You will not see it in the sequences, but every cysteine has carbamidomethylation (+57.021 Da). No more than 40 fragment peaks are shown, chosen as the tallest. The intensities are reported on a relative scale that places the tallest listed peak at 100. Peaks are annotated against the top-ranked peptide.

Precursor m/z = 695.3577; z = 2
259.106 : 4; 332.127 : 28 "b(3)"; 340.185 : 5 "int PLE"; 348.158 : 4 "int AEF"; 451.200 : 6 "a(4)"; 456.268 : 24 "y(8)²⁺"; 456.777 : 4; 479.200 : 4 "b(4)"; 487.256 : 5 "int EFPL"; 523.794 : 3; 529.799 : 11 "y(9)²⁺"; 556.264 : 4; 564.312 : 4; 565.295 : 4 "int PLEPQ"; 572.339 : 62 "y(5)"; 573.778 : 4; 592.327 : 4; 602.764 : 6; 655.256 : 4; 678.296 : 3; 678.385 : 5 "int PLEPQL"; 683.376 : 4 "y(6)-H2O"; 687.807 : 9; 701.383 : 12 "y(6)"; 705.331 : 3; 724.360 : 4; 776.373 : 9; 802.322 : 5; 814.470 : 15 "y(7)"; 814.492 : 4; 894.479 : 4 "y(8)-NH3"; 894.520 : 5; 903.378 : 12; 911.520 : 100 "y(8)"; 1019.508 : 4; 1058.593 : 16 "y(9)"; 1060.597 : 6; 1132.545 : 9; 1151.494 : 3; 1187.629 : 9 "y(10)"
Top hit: MAEFPLEPQLSK
Estimated confidence: 99%
Molecular formula: C63H100N14O19S
Monoisotopic mass: 1388.7010 Da
Cleavages seen: 6 of 11
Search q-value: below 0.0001
Precursor neutral mass: 1388.701 Da
Order not shown by the fragments: M1-A2, P8-K12

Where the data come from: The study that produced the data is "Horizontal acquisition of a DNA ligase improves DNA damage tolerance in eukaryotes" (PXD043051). Sample from Adineta vaga. Conditions of this sample: material: whole animal soluble protein extract. The protease here was trypsin. The data come from timsTOF Pro.